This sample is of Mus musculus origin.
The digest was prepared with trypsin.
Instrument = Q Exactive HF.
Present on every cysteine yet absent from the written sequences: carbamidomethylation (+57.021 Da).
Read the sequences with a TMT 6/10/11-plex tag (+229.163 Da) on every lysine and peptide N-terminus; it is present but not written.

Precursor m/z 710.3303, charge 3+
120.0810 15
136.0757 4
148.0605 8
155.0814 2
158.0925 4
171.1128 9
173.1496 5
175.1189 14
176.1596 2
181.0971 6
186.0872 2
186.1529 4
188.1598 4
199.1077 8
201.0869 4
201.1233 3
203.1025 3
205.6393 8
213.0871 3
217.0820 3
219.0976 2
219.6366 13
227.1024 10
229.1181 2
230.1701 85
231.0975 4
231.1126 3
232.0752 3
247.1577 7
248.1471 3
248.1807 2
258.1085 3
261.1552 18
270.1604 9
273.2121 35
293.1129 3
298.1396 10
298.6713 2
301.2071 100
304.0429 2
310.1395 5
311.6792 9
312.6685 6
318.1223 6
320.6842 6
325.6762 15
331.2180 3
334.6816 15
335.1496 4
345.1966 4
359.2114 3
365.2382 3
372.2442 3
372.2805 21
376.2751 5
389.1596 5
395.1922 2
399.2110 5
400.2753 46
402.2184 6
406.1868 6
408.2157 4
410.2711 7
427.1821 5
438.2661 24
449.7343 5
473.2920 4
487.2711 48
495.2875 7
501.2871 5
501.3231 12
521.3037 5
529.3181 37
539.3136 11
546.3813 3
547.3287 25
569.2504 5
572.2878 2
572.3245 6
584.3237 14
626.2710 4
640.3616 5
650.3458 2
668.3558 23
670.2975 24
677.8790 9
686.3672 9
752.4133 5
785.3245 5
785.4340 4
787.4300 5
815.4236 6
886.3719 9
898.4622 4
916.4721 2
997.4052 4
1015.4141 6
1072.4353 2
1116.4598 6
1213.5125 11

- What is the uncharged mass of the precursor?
  It is 2127.969 Da, since (m/z − 1.00728) × 3 gives that value.

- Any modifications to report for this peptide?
  None to report.

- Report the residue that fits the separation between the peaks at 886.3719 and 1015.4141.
  Spacing 129.0422 -> glutamate (E), residue mass 129.0426.

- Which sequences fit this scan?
  AHTEFTPTETDTYACR
Estimated confidence: very strong

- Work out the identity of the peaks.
  imm(F) (120.08), imm(Y) (136.08), y1-NH3 (158.09), int TP-CO (171.11), y1 (175.12), int TP-H2O (181.10), int TP (199.11), int TE-CO (203.10), int TE-H2O (213.09), int TD (217.08), b2 2+ (219.64), tag ion (230.17), int TE (231.10), int AC (232.08), b3-H2O 2+ (261.16), b3 2+ (270.16), a1 (273.21), b1 (301.21), y2-NH3 (318.12), b4-H2O 2+ (325.68), b4 2+ (334.68), y2 (335.15), y3-NH3 (389.16), b5-H2O 2+ (399.21), y3 (406.19), b5 2+ (408.22), a2 (410.27), b2 (438.27), b6-H2O 2+ (449.73), b3-H2O (521.30), b3 (539.31), y4 (569.25), a4 (640.36), b4-H2O (650.35), b4 (668.36), y5 (670.30), y6 (785.32), a5 (787.43), b5 (815.42), y7 (886.37), b6-H2O (898.46), b6 (916.47), y8-H2O (997.41), y8 (1015.41), y9 (1116.46), y10 (1213.51)